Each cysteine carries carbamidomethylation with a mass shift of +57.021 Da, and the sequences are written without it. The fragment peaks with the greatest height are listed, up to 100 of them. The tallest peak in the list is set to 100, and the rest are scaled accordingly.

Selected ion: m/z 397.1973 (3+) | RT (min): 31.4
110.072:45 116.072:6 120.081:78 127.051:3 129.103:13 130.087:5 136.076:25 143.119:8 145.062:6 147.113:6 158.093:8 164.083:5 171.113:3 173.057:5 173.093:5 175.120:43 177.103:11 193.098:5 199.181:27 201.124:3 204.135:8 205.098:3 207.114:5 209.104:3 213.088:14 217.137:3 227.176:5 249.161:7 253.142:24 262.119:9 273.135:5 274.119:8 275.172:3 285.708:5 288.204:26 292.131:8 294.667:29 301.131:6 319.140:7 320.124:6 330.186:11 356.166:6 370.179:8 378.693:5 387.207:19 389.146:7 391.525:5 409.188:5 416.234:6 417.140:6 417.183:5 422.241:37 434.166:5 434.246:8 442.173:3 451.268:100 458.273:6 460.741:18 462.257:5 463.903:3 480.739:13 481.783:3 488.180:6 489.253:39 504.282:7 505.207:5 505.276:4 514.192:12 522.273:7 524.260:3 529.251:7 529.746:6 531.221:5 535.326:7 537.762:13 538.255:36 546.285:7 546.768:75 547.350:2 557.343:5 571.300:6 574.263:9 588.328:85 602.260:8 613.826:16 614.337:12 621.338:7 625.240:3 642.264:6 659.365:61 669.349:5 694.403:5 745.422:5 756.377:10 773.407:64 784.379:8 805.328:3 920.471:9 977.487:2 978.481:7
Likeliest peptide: PN[Deamidated]GFNAHYLR (99%)
PTMs: deamidation on N2 | Calculated mass: 1188.5676 Da | Precursor error: +2.1 ppm | Matched intensity: 69% | Backbone bonds with an ion: 9 of 9 | Neutral mass: 1188.570 Da | Order not fixed by the main ion series: none
Fragment ions: 451.268 is y3, 588.328 is y4, 120.081 is immonium F, 546.768 is y9^2, 773.407 is y6, 659.365 is y5, 110.072 is immonium H, 175.120 is y1, 489.253 is y8^2, 538.255 is y9-17^2, 294.667 is y4^2, 288.204 is y2, 136.076 is immonium Y, 387.207 is y6^2, 460.741 is y7^2, 213.088 is b2, 480.739 is y8-17^2, 514.192 is b5-17, 330.186 is y5^2, 177.103 is GF-28 internal, 756.377 is y6-17, 920.471 is y7, 574.263 is a6, 262.119 is FN internal, 602.260 is b6, 434.246 is y3-17, 158.093 is y1-17, 319.140 is GFN internal, 320.124 is N[Deamidated]GF internal, 301.131 is HY internal, 145.062 is N[Deamidated]G-28 internal, 571.300 is y4-17, 531.221 is b5, 391.525 is prec-17^3, 173.057 is N[Deamidated]G internal, 273.135 is HY-28 internal, 434.166 is N[Deamidated]GFN internal, 417.183 is b4, 378.693 is y6-17^2, 205.098 is GF internal, 209.104 is AH internal

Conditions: Material from Homo sapiens was analysed. Fragmentation | HCD.